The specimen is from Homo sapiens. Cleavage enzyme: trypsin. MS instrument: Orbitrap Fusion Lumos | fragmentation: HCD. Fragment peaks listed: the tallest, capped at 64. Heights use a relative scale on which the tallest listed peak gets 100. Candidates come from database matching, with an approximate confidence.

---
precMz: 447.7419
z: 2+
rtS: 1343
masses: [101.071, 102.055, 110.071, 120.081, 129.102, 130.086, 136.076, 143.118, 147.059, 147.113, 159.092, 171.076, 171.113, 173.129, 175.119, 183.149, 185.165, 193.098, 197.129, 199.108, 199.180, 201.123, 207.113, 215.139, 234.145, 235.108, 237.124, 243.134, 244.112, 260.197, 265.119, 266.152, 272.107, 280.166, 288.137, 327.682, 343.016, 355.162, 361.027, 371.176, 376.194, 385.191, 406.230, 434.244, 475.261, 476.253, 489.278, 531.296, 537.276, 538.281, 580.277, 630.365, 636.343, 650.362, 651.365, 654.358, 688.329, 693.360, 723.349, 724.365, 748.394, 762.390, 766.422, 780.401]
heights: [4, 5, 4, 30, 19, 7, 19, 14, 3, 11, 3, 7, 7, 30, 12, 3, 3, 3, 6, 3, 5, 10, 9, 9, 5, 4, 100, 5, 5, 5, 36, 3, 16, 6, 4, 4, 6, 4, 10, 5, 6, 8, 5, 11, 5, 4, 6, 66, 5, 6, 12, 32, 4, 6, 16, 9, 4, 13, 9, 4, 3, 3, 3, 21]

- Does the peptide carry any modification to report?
  Yes. On the peptide: propionamide on C5.

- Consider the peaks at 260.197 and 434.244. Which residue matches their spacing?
  The residue matching the gap of 174.047 is cysteine (C) with propionamide, residue mass 174.046.

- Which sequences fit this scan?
  TYVPC(pam)LK, 90%

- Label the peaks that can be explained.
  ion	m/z
y1	147.113
y2	260.197
y3	434.244
y4	531.296
y4^2	266.152
y5	630.365
b2	265.119
y1-18	129.102
y1-17	130.086
a2	237.124
int VP	197.129
int PC(pam)-28	244.112
int PC(pam)	272.107
int C(pam)L	288.137
int VPC(pam)	371.176
int PC(pam)L	385.191
imm. Y	136.076

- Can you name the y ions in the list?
  y1, y2, y3, y4 and y5.

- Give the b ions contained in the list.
  b2.

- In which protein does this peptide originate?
  Large ribosomal subunit protein uL24m (MRPL24, Q96A35), residues 186 to 192.

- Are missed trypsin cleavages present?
  No missed sites.